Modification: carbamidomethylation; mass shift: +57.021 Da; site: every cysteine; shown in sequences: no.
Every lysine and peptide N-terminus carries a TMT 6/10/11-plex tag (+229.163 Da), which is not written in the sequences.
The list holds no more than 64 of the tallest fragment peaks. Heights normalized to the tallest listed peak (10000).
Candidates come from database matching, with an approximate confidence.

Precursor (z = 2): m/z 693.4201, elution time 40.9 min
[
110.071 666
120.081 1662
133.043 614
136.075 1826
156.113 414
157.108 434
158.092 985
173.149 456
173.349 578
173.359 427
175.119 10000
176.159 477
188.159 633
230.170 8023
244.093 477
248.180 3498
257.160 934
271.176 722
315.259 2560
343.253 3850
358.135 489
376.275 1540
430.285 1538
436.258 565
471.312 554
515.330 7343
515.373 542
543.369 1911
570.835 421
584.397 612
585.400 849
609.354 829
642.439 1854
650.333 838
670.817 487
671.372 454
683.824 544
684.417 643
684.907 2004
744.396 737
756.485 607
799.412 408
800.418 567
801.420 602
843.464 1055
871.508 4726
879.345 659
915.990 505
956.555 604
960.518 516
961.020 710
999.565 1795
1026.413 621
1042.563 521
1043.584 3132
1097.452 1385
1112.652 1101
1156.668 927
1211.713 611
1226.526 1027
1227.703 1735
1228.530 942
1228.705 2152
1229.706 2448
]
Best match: LSLVNDQLVR
P(correct): 99%
Mods: only the fixed ones | Intensity explained: 62% | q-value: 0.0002 | Protein match: Lon protease (lon, A0A6P1ZFG2) | Protein positions: 224-233 | Neutral mass: 1384.826 Da | Order not shown by the fragments: none
Annotated peaks: y_1 175.119, y_4 515.330, y_6 744.396, y_7 843.464, y_8 956.555, y_9 1043.584, b_1 343.253, b_2 430.285, b_3 543.369, b_4 642.439, b_5 756.485, b_6 871.508, b_7 999.565, b_8 1112.652, b_9 1211.713, y_1-H2O 157.108, y_1-NH3 158.092, y_2-NH3 257.160, a_1 315.259, a_3 515.373, parent-H2O(2+) 684.417, parent-NH3(2+) 684.907, internal DQ 244.093, internal NDQ 358.135, cleaved tag 230.170

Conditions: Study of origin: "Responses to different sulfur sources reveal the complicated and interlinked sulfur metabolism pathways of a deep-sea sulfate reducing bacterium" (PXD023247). Biological source: Oceanidesulfovibrio marinus. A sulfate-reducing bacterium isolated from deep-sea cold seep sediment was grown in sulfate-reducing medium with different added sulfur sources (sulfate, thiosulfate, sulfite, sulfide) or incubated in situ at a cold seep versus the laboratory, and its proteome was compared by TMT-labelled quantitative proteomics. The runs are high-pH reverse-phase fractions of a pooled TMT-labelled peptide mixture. The sample: run type: fraction series; strain: CS1; material: cells. The digesting enzyme was trypsin. Instrument = Q Exactive Plus; fragmentation = HCD.